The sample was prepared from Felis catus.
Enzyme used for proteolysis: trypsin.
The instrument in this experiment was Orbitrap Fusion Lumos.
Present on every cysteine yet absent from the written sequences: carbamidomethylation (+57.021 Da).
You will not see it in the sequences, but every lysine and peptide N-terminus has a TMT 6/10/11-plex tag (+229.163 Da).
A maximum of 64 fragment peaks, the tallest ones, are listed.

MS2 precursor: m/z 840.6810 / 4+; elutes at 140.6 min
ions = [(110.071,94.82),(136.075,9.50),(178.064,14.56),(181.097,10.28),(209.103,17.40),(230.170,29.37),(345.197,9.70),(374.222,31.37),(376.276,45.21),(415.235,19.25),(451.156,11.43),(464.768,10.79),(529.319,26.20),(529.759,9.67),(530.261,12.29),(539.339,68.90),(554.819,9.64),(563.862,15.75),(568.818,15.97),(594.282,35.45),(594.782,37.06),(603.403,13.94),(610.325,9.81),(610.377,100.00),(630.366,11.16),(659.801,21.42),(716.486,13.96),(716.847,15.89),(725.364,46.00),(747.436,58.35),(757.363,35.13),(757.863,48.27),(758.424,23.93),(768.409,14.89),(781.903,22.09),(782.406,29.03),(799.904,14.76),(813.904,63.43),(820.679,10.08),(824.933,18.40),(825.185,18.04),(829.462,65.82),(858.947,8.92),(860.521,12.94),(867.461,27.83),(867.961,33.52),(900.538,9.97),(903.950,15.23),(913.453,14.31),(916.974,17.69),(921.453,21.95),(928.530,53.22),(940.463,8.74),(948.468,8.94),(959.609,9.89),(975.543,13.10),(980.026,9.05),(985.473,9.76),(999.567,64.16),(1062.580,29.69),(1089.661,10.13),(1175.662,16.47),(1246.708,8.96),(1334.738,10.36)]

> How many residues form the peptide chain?
27 residues in total.

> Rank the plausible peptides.
DALTQAVAHM[Oxidation]DDLPTAMSALSDLHAYK
Reliability: 99%

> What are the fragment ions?
610.377 y3; 110.071 immonium H; 539.339 y2; 829.462 b6; 999.567 b8; 813.904 b13 2+; 747.436 y4; 928.530 b7; 757.863 b12 2+ M+1; 376.276 y1; 757.363 b12 2+; 867.961 y14 2+ M+1; 374.222 y4 2+; 1062.580 y7; 230.170 tag ion; 867.461 y14 2+; 529.319 b3; 758.424 b5; 209.103 AH internal; 1175.662 y8; 568.818 b9 2+; 903.950 b15-H2O 2+; 768.409 y12 2+; 975.543 y6; 860.521 y5; 630.366 b4; 900.538 a7; 345.197 b1; 136.075 immonium Y; 1246.708 y9; 948.468 b16 2+; 858.947 y14-NH3 2+

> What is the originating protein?
Hemoglobin subunit alpha (HBA, P07405), residues 64 to 90; it is shared, with other genes numbering 2.

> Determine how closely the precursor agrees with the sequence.
The expected m/z is 840.6809, making the error +0.2 ppm.